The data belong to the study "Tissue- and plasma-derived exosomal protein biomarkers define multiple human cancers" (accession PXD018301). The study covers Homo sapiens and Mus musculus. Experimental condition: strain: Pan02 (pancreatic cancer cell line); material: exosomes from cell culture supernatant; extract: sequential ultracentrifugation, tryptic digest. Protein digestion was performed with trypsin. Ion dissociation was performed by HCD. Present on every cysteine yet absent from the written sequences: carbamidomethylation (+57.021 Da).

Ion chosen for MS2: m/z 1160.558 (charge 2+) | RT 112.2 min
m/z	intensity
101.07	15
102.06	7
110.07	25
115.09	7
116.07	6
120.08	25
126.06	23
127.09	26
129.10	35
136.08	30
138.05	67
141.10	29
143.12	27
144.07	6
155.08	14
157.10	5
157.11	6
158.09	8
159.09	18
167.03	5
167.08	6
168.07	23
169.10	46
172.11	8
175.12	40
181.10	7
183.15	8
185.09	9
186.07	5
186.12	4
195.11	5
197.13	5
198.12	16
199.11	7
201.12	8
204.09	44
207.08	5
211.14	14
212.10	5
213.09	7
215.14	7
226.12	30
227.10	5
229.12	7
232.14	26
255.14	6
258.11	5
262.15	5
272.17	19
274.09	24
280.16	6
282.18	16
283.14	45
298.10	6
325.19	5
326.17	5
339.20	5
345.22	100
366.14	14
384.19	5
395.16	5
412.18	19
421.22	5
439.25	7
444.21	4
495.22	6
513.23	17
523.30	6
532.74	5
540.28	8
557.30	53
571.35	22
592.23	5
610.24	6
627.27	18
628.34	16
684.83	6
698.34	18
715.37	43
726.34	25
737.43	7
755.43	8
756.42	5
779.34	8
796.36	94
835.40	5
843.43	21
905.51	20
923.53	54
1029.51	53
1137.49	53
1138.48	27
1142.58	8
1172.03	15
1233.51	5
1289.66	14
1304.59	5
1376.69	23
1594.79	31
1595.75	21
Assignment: PGQETNVSMSFIWQSAPDIGR
Reliability: 99%
Formula: C101H154N28O33S
Matched intensity: 46%
Bond coverage: 17 of 20
Measured neutral mass: 2319.101 Da
Cleavage: one end was not made by the enzyme
Order not shown by the fragments: P1-G2, S8-M9, P17-D18
Peak assignments: 345.22 = y3; 557.30 = y5; 1029.51 = y9; 169.10 = AP internal; 283.14 = b3; 715.37 = y7; 175.12 = y1; 141.10 = AP-28 internal; 232.14 = y2; 127.09 = a2; 120.08 = imm. F; 726.34 = b7; 1376.69 = y12; 843.43 = y8; 412.18 = b4; 159.09 = imm. W; 698.34 = y7-17; 627.27 = b6; 513.23 = b5; 628.34 = y6; 101.07 = imm. Q; 1289.66 = y11; 155.08 = b2; 185.09 = PD-28 internal; 158.09 = y1-17; 540.28 = y5-17; 201.12 = DI-28 internal; 1142.58 = y10; 229.12 = DI internal; 213.09 = PD internal; 102.06 = imm. E; 610.24 = b6-17; 157.11 = y1-18; 255.14 = a3; 495.22 = b5-18; 384.19 = a4; 326.17 = PDI internal; 395.16 = b4-17; 258.11 = QE internal